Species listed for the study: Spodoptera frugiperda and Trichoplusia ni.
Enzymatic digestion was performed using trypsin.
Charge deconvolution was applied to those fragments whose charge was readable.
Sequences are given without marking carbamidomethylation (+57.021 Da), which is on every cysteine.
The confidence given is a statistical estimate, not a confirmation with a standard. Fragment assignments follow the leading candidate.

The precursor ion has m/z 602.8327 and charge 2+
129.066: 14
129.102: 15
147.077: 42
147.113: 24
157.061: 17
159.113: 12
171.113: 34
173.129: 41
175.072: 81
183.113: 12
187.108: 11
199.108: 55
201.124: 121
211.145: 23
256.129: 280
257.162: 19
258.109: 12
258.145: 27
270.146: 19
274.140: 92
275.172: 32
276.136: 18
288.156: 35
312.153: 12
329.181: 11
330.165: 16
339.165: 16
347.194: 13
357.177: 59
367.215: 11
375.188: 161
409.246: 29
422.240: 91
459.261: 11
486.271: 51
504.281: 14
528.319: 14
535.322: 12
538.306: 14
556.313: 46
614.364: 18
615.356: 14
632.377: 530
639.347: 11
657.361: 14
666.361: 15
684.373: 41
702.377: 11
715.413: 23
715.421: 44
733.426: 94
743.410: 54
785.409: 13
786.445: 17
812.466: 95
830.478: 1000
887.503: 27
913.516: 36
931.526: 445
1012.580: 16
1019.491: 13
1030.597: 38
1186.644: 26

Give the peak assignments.
y1 147.113
y2 275.172
y3 422.240
y4 535.322
y5 632.377
y6 733.426
y6 2+ 367.215
y7 830.478
y8 931.526
y9 1030.597
b2 175.072
b3 274.140
b4 375.188
y1-H2O 129.102
y2-H2O 257.162
y2-NH3 258.145
y5-NH3 615.356
y6-H2O 715.413
y7-H2O 812.466
y8-H2O 913.516
y9-H2O 1012.580
b2-H2O 157.061
b3-H2O 256.129
b4-H2O 357.177
a2 147.077
a4 347.194
int. SV-CO 159.113
int. TP-CO 171.113
int. VT-CO 173.129
int. VT-H2O 183.113
int. SV 187.108
int. TP 199.108
int. VT 201.124
int. PL 211.145
int. SVT-H2O 270.146
int. FQ 276.136
int. SVT 288.156
int. PTPL 409.246
int. TPLF 459.261
int. PLFQ 486.271
int. PTPLF 556.313
int. PTPLFQ 684.373

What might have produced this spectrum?
SSVTPTPLFQK
Confidence: 99%

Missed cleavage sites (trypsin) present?
Missed cleavages: none.

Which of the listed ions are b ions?
b2, b3 and b4.

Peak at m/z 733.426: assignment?
That peak, m/z 733.426, is y6: the last 6 residues (TPLFQK), charge 1+.

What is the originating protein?
Nuclear pore complex protein Nup153 (LOC113506133, A0A7E5WVF1, Trichoplusia ni), residues 983 to 993.